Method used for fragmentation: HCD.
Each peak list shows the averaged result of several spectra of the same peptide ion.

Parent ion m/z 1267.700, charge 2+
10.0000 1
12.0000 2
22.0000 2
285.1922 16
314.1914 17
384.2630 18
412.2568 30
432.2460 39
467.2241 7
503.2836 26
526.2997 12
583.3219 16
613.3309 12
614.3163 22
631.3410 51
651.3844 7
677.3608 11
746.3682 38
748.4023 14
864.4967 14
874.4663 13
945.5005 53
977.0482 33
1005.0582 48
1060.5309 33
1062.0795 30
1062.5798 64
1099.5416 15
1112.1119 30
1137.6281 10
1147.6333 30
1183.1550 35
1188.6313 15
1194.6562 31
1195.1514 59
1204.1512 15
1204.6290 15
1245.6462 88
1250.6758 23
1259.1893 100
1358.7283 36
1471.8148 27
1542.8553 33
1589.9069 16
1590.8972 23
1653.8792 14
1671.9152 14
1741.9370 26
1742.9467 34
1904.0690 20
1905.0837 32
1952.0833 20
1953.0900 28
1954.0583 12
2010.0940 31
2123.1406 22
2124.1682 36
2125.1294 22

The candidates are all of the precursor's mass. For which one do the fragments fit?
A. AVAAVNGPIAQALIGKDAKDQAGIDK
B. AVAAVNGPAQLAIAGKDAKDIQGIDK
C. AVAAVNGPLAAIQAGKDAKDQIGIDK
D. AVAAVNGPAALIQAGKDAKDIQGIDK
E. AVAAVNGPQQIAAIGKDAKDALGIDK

A, i.e. AVAAVNGPIAQALIGKDAKDQAGIDK.

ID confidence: 0.99
Fragment assignments: 384.2630 [a5], 412.2568 [b5], 432.2460 [y4], 503.2836 [y5], 526.2997 [b6], 583.3219 [b7], 613.3309 [y6-H2O], 614.3163 [y6-NH3], 631.3410 [y6], 746.3682 [y7], 864.4967 [b10], 874.4663 [y8], 945.5005 [y9], 1005.0582 [y20++], 1060.5309 [y10], 1062.0795 [y21++], 1062.5798 [y21++ iso1], 1188.6313 [y11], 1194.6562 [b25++], 1195.1514 [b25++ iso1], 1245.6462 [y12], 1259.1893 [precursor-NH3++], 1358.7283 [y13], 1471.8148 [y14], 1542.8553 [y15], 1589.9069 [b17], 1590.8972 [b17 iso1], 1653.8792 [y16-NH3], 1741.9370 [y17], 1742.9467 [y17 iso1], 1904.0690 [b20], 1905.0837 [b20 iso1], 1952.0833 [y19], 1953.0900 [y19 iso1], 2123.1406 [y21], 2124.1682 [y21 iso1]